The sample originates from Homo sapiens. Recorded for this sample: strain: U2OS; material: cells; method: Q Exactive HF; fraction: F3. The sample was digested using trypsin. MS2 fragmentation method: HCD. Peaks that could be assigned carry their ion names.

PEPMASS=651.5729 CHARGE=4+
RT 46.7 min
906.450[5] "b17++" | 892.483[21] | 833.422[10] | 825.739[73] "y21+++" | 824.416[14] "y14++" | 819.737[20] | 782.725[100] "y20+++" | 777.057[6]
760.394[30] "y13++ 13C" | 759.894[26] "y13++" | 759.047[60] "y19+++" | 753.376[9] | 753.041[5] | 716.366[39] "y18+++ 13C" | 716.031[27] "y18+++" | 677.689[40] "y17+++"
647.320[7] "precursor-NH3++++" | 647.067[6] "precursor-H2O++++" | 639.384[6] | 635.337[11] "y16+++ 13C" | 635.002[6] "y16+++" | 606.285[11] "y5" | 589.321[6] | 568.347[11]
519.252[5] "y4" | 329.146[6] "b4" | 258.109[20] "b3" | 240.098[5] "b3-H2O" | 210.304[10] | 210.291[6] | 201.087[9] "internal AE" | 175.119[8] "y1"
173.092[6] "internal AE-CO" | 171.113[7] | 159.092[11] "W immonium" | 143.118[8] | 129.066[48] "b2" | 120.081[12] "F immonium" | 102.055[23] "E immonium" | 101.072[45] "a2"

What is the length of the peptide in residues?
23 residues long.

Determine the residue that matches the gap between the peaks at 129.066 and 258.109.
The spacing comes out at 129.043. That corresponds to glutamate (E), residue mass 129.043.

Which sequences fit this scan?
  GAEAEDQRVEGGVRPLFWSTNER, probability 0.99

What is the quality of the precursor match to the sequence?
Calculation gives m/z 651.5704, hence an error of +3.9 ppm.

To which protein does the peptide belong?
Zinc finger protein 589 (ZNF589, Q86UQ0), residues 139 to 161.

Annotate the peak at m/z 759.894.
Assignment for m/z 759.894: y13++, i.e. the last 13 residues (GGVRPLFWSTNER), charge 2+.